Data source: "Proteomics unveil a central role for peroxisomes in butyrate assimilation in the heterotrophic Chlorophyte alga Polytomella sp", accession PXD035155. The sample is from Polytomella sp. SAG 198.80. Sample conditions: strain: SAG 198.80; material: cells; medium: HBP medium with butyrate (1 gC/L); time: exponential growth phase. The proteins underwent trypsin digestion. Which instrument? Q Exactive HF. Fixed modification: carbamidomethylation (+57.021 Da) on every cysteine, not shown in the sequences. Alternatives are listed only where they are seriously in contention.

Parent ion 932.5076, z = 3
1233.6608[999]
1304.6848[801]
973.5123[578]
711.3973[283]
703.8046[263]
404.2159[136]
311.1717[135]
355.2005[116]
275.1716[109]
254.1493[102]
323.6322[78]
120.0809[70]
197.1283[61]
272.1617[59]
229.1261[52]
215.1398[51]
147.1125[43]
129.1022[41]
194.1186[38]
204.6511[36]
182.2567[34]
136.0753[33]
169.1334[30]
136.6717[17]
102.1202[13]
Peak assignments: 147.1125 -> y1; 275.1716 -> y3; 404.2159 -> y4; 973.5123 -> y9; 1233.6608 -> y11; 1304.6848 -> y12; 272.1617 -> b3; 129.1022 -> y1-18; 254.1493 -> b3-18; 169.1334 -> PV-28 internal; 197.1283 -> PV internal; 215.1398 -> IT internal; 311.1717 -> VPGG internal
Proposed peptide: ASLITPVPGGVGPMTIAM[Oxidation]LLQNTLEGAK
How sure: 0.90
Share of listed intensity explained: 75%
Backbone bonds with an ion: 7 of 27
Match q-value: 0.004
From protein: Tetrahydrofolate dehydrogenase/cyclohydrolase (A6XGU7)
Protein positions: 284-311
Neutral mass: 2794.501 Da